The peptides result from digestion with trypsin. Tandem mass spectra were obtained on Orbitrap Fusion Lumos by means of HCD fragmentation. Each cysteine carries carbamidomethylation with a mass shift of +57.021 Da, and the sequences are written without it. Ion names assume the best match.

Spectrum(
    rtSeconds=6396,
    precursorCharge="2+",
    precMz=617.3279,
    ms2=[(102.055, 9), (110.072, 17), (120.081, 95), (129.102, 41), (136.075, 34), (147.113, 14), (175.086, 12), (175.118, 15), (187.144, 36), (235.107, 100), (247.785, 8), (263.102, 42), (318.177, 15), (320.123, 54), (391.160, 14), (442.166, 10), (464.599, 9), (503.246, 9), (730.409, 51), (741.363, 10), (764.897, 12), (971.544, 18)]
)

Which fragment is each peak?
102.055 (Imm-E), 120.081 (Imm-F), 129.102 (y1-H2O), 147.113 (y1), 235.107 (a2), 263.102 (b2), 318.177 (y3), 320.123 (b3), 391.160 (b4), 730.409 (y7), 971.544 (y10)

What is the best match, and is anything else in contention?
DFGAIAEVIGNK - confident, 99%

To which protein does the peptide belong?
REST corepressor 2 (Rcor2, Q8C796), residues 350 to 361.

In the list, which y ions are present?
y1, y3, y7 and y10.

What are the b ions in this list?
b2, b3 and b4.